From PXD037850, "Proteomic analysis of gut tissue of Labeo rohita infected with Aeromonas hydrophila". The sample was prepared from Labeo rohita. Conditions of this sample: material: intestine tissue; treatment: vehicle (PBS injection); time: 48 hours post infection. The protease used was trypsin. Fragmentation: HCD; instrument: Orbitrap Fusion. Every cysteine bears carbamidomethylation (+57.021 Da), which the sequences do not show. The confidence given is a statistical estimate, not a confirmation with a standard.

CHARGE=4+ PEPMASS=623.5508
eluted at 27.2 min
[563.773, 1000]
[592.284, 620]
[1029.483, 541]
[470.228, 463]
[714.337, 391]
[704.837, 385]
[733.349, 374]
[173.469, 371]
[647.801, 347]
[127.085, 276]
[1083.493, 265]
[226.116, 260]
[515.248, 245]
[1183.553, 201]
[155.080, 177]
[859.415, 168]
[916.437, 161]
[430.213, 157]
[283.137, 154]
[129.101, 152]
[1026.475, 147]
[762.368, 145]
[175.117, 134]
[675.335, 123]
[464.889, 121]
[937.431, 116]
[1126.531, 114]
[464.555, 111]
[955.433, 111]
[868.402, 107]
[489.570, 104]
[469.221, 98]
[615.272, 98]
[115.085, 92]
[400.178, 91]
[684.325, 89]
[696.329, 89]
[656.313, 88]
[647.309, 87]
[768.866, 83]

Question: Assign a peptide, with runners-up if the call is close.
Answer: GDAGVKGEPGSAGPQGPP(+15.99)GPSGEEGKR
Confidence: fairly high

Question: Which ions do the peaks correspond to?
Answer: 175.117: y_1 | 675.335: y_6 | 762.368: y_7 | 859.415: y_8 | 430.213: y_8 2+ | 916.437: y_9 | 1029.483: y_10 | 515.248: y_10 2+ | 1126.531: y_11 | 563.773: y_11 2+ | 1183.553: y_12 | 592.284: y_12 2+ | 656.313: y_13 2+ | 704.837: y_14 2+ | 470.228: y_14 3+ | 733.349: y_15 2+ | 768.866: y_16 2+ | 400.178: b_5 | 714.337: b_8 | 868.402: b_10 | 955.433: b_11 | 1026.475: b_12 | 1083.493: b_13 | 937.431: b_22 2+ | 647.309: y_13-H2O 2+ | 647.801: y_13-NH3 2+ | 696.329: b_8-H2O | 469.221: b_11-H2O 2+ | 127.085: PG-CO internal | 155.080: PG internal | 226.116: PQ internal | 283.137: GPQ internal

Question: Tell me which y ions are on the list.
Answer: y1, y6, y7, y8, y9, y10, y11, y12, y13, y14, y15 and y16.

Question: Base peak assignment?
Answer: Assignment for m/z 563.773: y_11 2+, i.e. the last 11 residues (PPGPSGEEGKR), charge 2+.

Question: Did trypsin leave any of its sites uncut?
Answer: Count: 2. Location: after K6 and K26.

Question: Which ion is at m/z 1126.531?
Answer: m/z 1126.531 is due to y_11, that is, the last 11 residues (PPGPSGEEGKR), charge 1+.